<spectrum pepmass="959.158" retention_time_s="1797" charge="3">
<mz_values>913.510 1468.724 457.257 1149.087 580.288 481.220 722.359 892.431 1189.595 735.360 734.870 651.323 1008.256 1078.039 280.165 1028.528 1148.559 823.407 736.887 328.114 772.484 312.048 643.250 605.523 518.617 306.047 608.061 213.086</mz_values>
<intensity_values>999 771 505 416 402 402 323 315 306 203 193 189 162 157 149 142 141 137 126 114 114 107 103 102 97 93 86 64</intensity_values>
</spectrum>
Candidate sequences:
- (fo)-IAMHVAATSPLSLSPDDLDPAAIEREK (low, 40%)
- none of these (low, 60%)
Neutral mass: 2874.452 Da
Fragment ions:
int(PD) 213.086
int(PDD) 328.114
y8++ 457.257
b4 481.220
b5 580.288
b6 651.323
b7 722.359
y13++ 734.870
b8 823.407
b9-H2O 892.431
y8 913.510
y9 1028.528
b23-H2O++ 1149.087
b12-H2O 1189.595
y13 1468.724

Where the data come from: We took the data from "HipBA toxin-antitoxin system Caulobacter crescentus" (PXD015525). The biological source of the sample is Caulobacter vibrioides NA1000. Recorded for this sample: strain: NA1000; material: cells; genotype: wild type; time: exponential phase; medium: PYE; extract: SCX fraction, IMAC phosphopeptide enrichment. Digestion: trypsin. Measured on Q Exactive (HCD).